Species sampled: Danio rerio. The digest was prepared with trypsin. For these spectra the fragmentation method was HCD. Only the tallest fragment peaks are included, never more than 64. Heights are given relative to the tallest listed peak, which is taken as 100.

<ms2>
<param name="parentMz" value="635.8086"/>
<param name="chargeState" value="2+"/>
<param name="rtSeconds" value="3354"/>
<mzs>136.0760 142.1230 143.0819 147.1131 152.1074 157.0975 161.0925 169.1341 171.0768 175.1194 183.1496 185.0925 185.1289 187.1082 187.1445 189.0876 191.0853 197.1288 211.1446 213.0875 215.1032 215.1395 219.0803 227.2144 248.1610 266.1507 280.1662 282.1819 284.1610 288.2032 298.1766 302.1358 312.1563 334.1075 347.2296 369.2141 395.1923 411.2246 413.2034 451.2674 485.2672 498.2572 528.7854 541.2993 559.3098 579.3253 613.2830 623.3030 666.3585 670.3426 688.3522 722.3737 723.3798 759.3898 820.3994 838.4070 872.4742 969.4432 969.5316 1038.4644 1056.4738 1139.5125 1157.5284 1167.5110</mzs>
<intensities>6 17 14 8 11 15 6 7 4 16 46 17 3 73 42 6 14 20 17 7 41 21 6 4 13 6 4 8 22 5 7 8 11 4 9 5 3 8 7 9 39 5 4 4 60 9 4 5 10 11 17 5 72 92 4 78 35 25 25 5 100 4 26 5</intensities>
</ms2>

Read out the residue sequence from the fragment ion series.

The neutral mass is 1269.603 Da for the 2+ precursor at m/z 635.8086.

The y ions, taken from the C-terminus, build up from water plus a proton (19.018):
y1 175.1194: +156.1016 = R
y2 288.2032: +113.0838 = L/I
y3 451.2674: +163.0642 = Y
y4 579.3253: +128.0579 = Q
y5 666.3585: +87.0332 = S
y6 723.3798: +57.0213 = G
y7 838.4070: +115.0272 = D
y8 969.4432: +131.0362 = M
y9 1056.4738: +87.0306 = S
y10 1157.5284: +101.0546 = T
Remainder from the last y ion to MH+: 113.08 = L/I

The spectrum is assigned to LTSMDGSQYIR, calculated mass 1269.602 Da. The ladders do not distinguish L from I.

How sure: 0.99
Peak labels:
| m/z | ion |
|---|---|
| 136.0760 | Y immonium |
| 175.1194 | y1 |
| 187.1445 | a2 |
| 197.1288 | b2-H2O |
| 215.1395 | b2 |
| 284.1610 | b3-H2O |
| 288.2032 | y2 |
| 334.1075 | internal SMD |
| 451.2674 | y3 |
| 579.3253 | y4 |
| 666.3585 | y5 |
| 723.3798 | y6 |
| 820.3994 | y7-H2O |
| 838.4070 | y7 |
| 969.4432 | y8 |
| 1038.4644 | y9-H2O |
| 1056.4738 | y9 |
| 1139.5125 | y10-H2O |
| 1157.5284 | y10 |
Another precursor seems to contribute: DVSPIAEPDVTK [z=2] - y1 147.1131, b2 215.1032, y2 248.1610, b3 302.1358, y3 347.2296, y5 559.3098, y6 688.3522, y7 759.3898, y8 872.4742, y9 969.5316